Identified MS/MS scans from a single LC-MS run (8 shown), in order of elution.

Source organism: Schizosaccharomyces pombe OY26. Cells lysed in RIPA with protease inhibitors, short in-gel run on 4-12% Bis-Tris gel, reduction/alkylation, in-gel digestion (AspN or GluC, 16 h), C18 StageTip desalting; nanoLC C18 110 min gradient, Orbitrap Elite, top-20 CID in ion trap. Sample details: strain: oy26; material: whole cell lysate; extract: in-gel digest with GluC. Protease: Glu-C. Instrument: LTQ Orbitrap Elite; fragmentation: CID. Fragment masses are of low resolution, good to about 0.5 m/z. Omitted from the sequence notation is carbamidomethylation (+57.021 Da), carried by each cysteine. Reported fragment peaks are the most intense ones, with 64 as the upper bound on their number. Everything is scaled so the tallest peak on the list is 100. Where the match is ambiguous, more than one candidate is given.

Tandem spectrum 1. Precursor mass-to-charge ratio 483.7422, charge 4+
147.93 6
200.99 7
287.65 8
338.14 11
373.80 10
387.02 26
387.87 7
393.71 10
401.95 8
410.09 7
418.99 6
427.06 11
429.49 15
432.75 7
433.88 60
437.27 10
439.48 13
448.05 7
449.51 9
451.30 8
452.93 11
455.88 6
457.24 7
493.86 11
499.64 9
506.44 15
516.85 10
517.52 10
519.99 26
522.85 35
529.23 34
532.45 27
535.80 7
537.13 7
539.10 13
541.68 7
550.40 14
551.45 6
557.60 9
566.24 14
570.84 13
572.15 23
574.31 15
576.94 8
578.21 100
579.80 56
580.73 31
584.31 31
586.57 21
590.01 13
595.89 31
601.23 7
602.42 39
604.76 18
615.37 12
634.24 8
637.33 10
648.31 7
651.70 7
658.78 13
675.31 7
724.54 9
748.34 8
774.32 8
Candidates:
1. AEHVAEHPDLAKKQTEE: high, 99%
Peak assignments:
| m/z | ion |
|---|---|
| 147.93 | y1+ |
| 200.99 | b2+ |
| 338.14 | b3+ |
| 433.88 | b12+++ |
| 437.27 | b4+ |
| 493.86 | b9++ |
| 532.45 | y14+++ |
| 550.40 | b10++ |
| 576.94 | b11-H2O++ |
| 578.21 | y15+++ |
| 579.80 | y10++ |
| 595.89 | b16+++ |
| 634.24 | y5+ |
| 637.33 | b6+ |
| 648.31 | y11++ |
| 748.34 | y13++ |
| 774.32 | b7+ |

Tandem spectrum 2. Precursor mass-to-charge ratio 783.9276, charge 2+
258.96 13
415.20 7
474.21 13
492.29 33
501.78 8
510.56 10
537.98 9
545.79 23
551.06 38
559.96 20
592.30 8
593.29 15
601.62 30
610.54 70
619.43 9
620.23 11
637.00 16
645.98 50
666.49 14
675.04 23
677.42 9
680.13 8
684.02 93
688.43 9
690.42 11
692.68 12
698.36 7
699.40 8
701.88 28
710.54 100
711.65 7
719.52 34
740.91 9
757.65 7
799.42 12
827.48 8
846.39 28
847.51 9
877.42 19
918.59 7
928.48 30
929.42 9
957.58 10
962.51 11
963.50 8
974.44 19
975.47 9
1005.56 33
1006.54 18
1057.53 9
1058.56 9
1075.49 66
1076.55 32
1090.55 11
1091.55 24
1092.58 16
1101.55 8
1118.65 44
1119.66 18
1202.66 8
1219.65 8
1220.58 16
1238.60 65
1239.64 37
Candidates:
1. SLKYTQRKLTAEE: high, 99%
Peak assignments:
| m/z | ion |
|---|---|
| 258.96 | y2-H2O+ |
| 474.21 | b4-H2O+ |
| 492.29 | b4+ |
| 559.96 | b9++ |
| 593.29 | b5+ |
| 610.54 | b10++ |
| 645.98 | b11++ |
| 684.02 | y11++ |
| 690.42 | y6+ |
| 710.54 | b12++ |
| 846.39 | y7+ |
| 847.51 | y7+ isotope |
| 877.42 | b7+ |
| 974.44 | y8+ |
| 975.47 | y8+ isotope |
| 1005.56 | b8+ |
| 1006.54 | b8+ isotope |
| 1057.53 | y9-H2O+ |
| 1075.49 | y9+ |
| 1076.55 | y9+ isotope |
| 1101.55 | b9-NH3+ |
| 1118.65 | b9+ |
| 1119.66 | b9+ isotope |
| 1202.66 | b10-NH3+ |
| 1219.65 | b10+ |
| 1220.58 | y10-H2O+ |
| 1238.60 | y10+ |
| 1239.64 | y10+ isotope |

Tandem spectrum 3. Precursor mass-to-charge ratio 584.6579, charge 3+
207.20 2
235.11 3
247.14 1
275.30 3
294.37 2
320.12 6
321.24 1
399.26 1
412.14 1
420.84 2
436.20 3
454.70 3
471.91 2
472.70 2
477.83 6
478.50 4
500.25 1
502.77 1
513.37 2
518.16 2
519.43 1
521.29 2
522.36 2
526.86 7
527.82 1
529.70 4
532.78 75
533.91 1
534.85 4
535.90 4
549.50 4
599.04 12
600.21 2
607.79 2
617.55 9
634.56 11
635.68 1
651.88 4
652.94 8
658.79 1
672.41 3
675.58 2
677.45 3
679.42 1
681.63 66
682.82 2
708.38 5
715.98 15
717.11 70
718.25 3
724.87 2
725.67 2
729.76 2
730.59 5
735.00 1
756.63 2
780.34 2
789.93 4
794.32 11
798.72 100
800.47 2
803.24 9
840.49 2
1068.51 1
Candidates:
1. GVYAGAHAGKYIKAAKF: high, 99%
Peak assignments:
| m/z | ion |
|---|---|
| 294.37 | y2+ |
| 320.12 | b3+ |
| 420.84 | y7++ |
| 436.20 | y4+ |
| 532.78 | y15+++ |
| 617.55 | y11++ |
| 652.94 | y12++ |
| 677.45 | y6+ |
| 681.63 | y13++ |
| 717.11 | y14++ |
| 794.32 | b16++ |
| 798.72 | y15++ |
| 840.49 | y7+ |

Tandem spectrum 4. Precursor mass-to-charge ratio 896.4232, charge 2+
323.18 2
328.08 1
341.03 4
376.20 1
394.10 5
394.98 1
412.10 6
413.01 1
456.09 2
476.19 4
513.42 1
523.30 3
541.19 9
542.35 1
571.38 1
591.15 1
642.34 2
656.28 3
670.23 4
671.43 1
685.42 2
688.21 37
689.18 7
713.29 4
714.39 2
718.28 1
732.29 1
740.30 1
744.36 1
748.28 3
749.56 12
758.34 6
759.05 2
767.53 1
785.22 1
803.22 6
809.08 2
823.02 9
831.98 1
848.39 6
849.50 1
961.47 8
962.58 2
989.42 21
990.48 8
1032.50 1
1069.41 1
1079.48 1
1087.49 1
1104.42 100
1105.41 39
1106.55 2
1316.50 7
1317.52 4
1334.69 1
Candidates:
1. LQDREAYIDPDKAEE: high, 99%
Peak assignments:
| m/z | ion |
|---|---|
| 476.19 | y4+ |
| 591.15 | y5+ |
| 670.23 | y6-H2O+ |
| 688.21 | y6+ |
| 689.18 | y6+ isotope |
| 713.29 | b6+ |
| 714.39 | b6+ isotope |
| 749.56 | b13-H2O++ |
| 758.34 | b13++ |
| 803.22 | y7+ |
| 823.02 | b14++ |
| 848.39 | a7+ |
| 961.47 | a8+ |
| 989.42 | b8+ |
| 990.48 | b8+ isotope |
| 1104.42 | b9+ |
| 1105.41 | b9+ isotope |
| 1316.50 | b11+ |
| 1317.52 | b11+ isotope |

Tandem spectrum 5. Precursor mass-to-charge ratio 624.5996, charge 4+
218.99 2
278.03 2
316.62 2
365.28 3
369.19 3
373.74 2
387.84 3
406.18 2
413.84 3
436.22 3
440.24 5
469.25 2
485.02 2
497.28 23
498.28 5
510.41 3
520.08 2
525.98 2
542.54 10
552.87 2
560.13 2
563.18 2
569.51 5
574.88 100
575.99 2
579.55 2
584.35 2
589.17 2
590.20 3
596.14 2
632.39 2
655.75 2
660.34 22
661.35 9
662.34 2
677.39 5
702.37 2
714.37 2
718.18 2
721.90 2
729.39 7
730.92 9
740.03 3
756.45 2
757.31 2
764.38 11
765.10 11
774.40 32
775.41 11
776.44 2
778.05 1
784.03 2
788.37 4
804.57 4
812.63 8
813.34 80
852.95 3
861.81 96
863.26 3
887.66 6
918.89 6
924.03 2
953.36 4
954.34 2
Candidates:
1. RVLAGYNPPPFAPKSGIKIQVNE: fairly high, 90%
Peak assignments:
| m/z | ion |
|---|---|
| 369.19 | b3+ |
| 387.84 | b7++ |
| 436.22 | b8++ |
| 440.24 | b4+ |
| 497.28 | b5+ |
| 498.28 | b5+ isotope |
| 542.54 | y15+++ |
| 574.88 | y16+++ |
| 660.34 | b6+ |
| 661.35 | b6+ isotope |
| 764.38 | y14++ |
| 774.40 | b7+ |
| 775.41 | b7+ isotope |
| 813.34 | y15++ |
| 861.81 | y16++ |

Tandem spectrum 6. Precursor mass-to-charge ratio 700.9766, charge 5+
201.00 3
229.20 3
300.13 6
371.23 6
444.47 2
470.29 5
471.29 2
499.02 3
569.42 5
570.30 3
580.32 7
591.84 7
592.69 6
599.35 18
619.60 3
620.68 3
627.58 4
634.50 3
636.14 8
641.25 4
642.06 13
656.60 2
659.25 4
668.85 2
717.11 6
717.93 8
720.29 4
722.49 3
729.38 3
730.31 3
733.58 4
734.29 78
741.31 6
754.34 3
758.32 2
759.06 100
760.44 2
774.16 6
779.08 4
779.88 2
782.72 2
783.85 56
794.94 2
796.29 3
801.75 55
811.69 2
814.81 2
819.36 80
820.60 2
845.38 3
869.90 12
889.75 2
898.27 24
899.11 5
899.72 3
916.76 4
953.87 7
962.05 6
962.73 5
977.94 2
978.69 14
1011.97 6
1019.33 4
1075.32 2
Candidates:
1. DLAAVVGEDVGRVAILQGPMAAKHSTKVNEPAKE: fairly high, 90%
Peak assignments:
| m/z | ion |
|---|---|
| 229.20 | b2+ |
| 300.13 | b3+ |
| 371.23 | b4+ |
| 470.29 | b5+ |
| 569.42 | b6+ |
| 599.35 | y17+++ |
| 636.14 | y18-NH3+++ or y18-H2O+++ |
| 869.90 | y16++ |
| 898.27 | y17++ |
| 962.05 | y18++ |
| 1075.32 | y20++ |

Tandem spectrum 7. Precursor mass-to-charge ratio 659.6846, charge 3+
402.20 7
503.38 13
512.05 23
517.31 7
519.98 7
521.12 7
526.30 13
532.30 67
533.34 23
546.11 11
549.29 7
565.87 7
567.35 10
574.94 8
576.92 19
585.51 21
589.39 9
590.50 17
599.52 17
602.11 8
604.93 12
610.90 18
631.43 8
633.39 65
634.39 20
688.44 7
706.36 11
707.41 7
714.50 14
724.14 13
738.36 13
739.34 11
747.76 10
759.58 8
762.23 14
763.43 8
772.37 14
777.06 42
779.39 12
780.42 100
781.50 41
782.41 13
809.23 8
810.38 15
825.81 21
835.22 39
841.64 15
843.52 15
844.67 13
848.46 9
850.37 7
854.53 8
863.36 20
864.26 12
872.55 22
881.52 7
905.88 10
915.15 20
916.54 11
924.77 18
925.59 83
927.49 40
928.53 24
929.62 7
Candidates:
1. KYQTGKSAWFFTPLRF: high, 99%
Peak assignments:
| m/z | ion |
|---|---|
| 402.20 | b3-H2O+ |
| 532.30 | y4+ |
| 533.34 | y4+ isotope |
| 599.52 | b10++ |
| 633.39 | y5+ |
| 634.39 | y5+ isotope |
| 688.44 | b6-H2O+ |
| 706.36 | b6+ |
| 779.39 | y13++ |
| 780.42 | y6+ |
| 781.50 | y6+ isotope |
| 843.52 | y14++ |
| 927.49 | y7+ |
| 928.53 | y7+ isotope |

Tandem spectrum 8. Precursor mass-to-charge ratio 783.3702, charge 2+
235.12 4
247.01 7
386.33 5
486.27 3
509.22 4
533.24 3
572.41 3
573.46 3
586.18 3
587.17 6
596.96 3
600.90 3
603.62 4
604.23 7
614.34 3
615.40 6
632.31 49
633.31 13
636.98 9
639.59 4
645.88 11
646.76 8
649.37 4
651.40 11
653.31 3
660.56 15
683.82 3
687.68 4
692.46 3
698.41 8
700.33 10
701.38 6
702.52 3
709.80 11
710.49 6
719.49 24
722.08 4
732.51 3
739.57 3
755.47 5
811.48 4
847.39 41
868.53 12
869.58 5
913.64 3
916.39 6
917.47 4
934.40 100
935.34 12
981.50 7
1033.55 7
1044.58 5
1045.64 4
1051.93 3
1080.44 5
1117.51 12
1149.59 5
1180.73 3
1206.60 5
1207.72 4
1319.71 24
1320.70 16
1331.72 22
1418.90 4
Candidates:
1. AQADFVSPTSIDVSE: high, 99%
Peak assignments:
| m/z | ion |
|---|---|
| 235.12 | y2+ |
| 533.24 | b5+ |
| 604.23 | a6+ |
| 614.34 | b6-H2O+ |
| 615.40 | b6-NH3+ |
| 632.31 | b6+ |
| 633.31 | b6+ isotope |
| 649.37 | y6+ |
| 719.49 | b7+ |
| 847.39 | y8+ |
| 916.39 | y9-H2O+ |
| 917.47 | b9+ |
| 934.40 | y9+ |
| 935.34 | y9+ isotope |
| 1033.55 | y10+ |
| 1117.51 | b11+ |
| 1180.73 | y11+ |
| 1331.72 | b13+ |